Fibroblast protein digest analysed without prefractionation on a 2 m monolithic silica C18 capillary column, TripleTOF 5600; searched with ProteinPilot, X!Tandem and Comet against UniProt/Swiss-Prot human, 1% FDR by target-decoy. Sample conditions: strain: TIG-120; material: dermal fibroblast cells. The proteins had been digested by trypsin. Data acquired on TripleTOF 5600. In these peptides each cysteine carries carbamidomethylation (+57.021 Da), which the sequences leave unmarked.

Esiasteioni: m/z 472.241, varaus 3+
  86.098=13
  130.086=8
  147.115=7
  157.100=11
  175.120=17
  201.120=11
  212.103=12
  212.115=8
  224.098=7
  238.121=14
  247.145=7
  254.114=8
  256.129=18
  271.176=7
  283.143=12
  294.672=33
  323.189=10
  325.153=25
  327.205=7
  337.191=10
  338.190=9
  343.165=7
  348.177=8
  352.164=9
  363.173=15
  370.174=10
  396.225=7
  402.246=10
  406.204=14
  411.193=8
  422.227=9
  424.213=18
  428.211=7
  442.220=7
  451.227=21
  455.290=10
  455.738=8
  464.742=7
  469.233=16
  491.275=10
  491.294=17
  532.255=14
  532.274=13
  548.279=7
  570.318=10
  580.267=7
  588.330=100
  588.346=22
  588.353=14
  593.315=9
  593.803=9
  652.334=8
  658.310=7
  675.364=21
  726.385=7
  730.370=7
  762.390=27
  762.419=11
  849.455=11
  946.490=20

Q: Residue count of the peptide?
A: The peptide is 16 residues long.

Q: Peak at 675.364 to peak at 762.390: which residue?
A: With a residue mass of 87.032, serine (S) matches the gap of 87.026.

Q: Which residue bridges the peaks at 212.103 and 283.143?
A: A difference of 71.040 is observed; it matches alanine (A), residue mass 71.037.

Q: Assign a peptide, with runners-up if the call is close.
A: GGPASVPSSSPGTSVK
Probability correct: 99%

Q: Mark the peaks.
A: [(130.086, "y1-NH3+"), (147.115, "y1+"), (212.103, "b3+"), (238.121, "PAS-H2O internal"), (256.129, "PAS internal"), (283.143, "b4+"), (294.672, "y6++"), (338.190, "y7++"), (352.164, "b5-H2O+"), (370.174, "b5+"), (451.227, "b6-H2O+"), (464.742, "y10-H2O++"), (469.233, "b6+"), (491.275, "y5+"), (548.279, "b7-H2O+"), (570.318, "y6-H2O+"), (588.330, "y6+"), (593.315, "y13-H2O++"), (593.803, "y13-NH3++"), (675.364, "y7+"), (762.390, "y8+"), (946.490, "y10+")]

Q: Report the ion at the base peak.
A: Peak at m/z 588.330, assigned y6+: the last 6 residues (PGTSVK), charge 1+.

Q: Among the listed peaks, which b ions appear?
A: b3, b4, b5 and b6.